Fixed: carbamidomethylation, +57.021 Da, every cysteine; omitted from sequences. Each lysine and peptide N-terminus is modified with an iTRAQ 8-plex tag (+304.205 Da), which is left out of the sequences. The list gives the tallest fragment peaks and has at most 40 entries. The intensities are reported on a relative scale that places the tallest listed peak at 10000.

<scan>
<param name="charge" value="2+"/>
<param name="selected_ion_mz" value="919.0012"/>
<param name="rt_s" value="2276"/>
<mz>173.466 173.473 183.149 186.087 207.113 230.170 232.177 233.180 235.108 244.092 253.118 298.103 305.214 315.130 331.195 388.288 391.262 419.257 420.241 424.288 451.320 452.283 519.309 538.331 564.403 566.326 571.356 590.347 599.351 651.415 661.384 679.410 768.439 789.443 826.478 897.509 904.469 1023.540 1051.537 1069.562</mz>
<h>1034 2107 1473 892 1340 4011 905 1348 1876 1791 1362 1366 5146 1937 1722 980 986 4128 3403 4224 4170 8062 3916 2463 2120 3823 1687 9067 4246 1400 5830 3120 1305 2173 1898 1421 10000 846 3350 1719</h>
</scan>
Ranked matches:
1. NFLFAGDWMK, 99%
Monoisotopic mass: 1835.9854 Da
Intensity explained: 29%
Cleavages seen: 7 of 9
Source protein: Carboxypeptidase Y (PRC1, P00729)
Residues: 416-425
Neutral mass: 1835.988 Da
Peaks accounted for: {"int. AGD": 244.092, "cleaved tag": 305.214, "a1+": 391.262, "b1+": 419.257, "y1+": 451.320, "a2+": 538.331, "b2+": 566.326, "a3+": 651.415, "b3+": 679.410, "y3+": 768.439, "b4+": 826.478, "b5+": 897.509, "b7+": 1069.562}

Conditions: The sample was obtained from Saccharomyces cerevisiae. Yeast digests labelled with TMTpro following the SL-TMT protocol; analysed on Orbitrap Fusion/Fusion Lumos by real-time search SPS-MS3 or high-resolution MS2. Peptides were generated by digestion with trypsin. Fragmentation: HCD.